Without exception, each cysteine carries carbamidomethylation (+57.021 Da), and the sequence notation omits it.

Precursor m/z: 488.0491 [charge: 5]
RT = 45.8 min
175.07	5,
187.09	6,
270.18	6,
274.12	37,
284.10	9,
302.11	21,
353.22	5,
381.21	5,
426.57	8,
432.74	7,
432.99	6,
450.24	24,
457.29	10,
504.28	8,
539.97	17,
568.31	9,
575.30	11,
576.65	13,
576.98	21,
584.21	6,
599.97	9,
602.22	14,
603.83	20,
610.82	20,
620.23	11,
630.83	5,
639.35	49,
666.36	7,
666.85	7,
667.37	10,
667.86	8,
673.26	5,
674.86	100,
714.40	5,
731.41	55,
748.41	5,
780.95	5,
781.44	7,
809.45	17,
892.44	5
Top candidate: DWSSGSAQGVIAAAQHRQEGPRK (0.99)
Modified residues: none
Theoretical neutral mass: 2435.2054 Da
Error: +1.5 ppm
Matched intensity: 74%
Bonds covered: 12 of 22
Organism: Homo sapiens
Measured neutral mass: 2435.209 Da
Stretches of unproven order: D1-W2, S3-S6, A7-Q8, H16-R17, Q18-E19, G20-K23
Fragment assignments: 674.86 (y12²⁺), 731.41 (y13²⁺), 639.35 (y11²⁺), 274.12 (a2), 450.24 (y12³⁺), 302.11 (b2), 603.83 (y10²⁺), 809.45 (y15²⁺), 539.97 (y15³⁺), 602.22 (b6-H2O), 620.23 (b6), 457.29 (y4), 284.10 (b2-H2O), 568.31 (y9²⁺), 426.57 (y11³⁺), 504.28 (y8²⁺), 270.18 (int GVI), 714.40 (y6), 780.95 (y14²⁺), 630.83 (y11-NH3²⁺), 673.26 (b7-H2O), 175.07 (int SS)

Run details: The sample analysed here came from Homo sapiens. Recorded for this sample: strain: U2OS; treatment: untreated; time: 0 h; extract: His10-SUMO-2 conjugate purification (denaturing). The proteins had been digested by trypsin. Fragmented using HCD.